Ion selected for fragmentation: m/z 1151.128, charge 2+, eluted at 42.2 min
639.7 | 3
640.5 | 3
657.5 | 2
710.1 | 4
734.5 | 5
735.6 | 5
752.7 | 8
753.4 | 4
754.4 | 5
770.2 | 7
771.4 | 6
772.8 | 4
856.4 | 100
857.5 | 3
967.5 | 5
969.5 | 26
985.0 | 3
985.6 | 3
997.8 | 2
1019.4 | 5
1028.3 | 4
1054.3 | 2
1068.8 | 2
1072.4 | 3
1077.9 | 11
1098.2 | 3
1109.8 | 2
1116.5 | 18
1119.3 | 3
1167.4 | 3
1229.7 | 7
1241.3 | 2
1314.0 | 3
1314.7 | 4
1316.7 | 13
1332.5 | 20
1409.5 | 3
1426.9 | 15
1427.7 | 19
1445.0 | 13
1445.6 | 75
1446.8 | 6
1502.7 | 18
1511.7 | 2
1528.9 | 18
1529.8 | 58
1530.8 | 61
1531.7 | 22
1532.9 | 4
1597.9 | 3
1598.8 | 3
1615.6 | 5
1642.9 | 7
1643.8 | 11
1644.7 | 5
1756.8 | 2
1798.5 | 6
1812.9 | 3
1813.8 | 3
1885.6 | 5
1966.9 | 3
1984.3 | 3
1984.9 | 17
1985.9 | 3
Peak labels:
856.4 y8 or b9
1445.6 y13
969.5 y9
1332.5 b13
1427.7 b14-H2O or y13-H2O
1502.7 y14
1116.5 y10
1984.9 b19
1316.7 y12
1229.7 y11
967.5 b10-H2O
1314.7 b13-H2O
1597.9 y15-H2O
1598.8 y15-H2O isotope
1167.4 b12-H2O
1072.4 b11
1966.9 b19-H2O
1985.9 b19 isotope
Best hit: AVLSESVLGESLM(+15.99)IPQQSVAVK (confidence 0.99)
Elemental formula: C100H173N25O34S
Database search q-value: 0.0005
Protein match: V-type ATP synthase subunit D (ntpD, A0A136WD44)
Stretches of unproven order: A1-L8, I14-V19, A20-K22

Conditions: The study's record names Acetobacterium wieringae and Anaerotignum neopropionicum DSM 3847. The sample: strain: Acetobacterium wieringae strain JM + Anaerotignum neopropionicum DSM 3847; material: cell pellet; treatment: carbon monoxide with 20 mM acetate; medium: basal medium with 1 mM formate, 0.1 g/L yeast extract, 20 mM acetate, CO/N2/CO2 (50:30:20) headspace; time: day 15; extract: SDS lysate, in-gel trypsin digest; fraction: gel slice 3. Digestion enzyme: trypsin. These are CID spectra acquired on LTQ Orbitrap. Low-resolution MS/MS; allow 0.5 m/z on fragment masses.